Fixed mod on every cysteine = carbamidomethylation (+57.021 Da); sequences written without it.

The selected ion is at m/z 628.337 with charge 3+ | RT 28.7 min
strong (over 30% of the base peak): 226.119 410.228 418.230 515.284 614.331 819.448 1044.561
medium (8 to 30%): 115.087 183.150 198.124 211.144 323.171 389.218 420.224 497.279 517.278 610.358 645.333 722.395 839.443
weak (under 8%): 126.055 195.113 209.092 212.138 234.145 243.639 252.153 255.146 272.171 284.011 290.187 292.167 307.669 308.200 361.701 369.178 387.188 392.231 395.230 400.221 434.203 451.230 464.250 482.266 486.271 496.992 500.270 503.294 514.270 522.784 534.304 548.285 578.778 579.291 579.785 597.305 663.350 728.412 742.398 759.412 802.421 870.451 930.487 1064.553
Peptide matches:
- PPPPPQPQPQPPQPQPR (prob. 0.99)
Formula: C86H131N25O23
Share of listed intensity explained: 61%
Bond coverage: 10 of 16
Source protein: Myocyte-specific enhancer factor 2A (MEF2A, Q02078)
Position in protein: 431-447
Taxon: Homo sapiens
Identified fragments: 195.11 (b2), 198.12 (int PQ-CO), 226.12 (int PQ), 255.15 (y2-NH3), 272.17 (y2), 292.17 (b3), 323.17 (int PPQ), 361.70 (y6++), 389.22 (b4), 410.23 (y7++), 420.22 (int PPPQ), 451.23 (int PQPQ), 486.27 (b5), 497.28 (y4), 514.27 (y9-NH3++), 517.28 (int PPPPQ), 522.78 (y9++), 548.29 (int PPQPQ), 597.31 (b6-NH3), 614.33 (b6), 645.33 (int PPPQPQ), 722.40 (y6), 802.42 (y7-NH3), 819.45 (y7), 839.44 (b8), 930.49 (y8-NH3), 1044.56 (y9), 1064.55 (b10)

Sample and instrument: Organism(s): Homo sapiens. For these spectra the fragmentation method was HCD.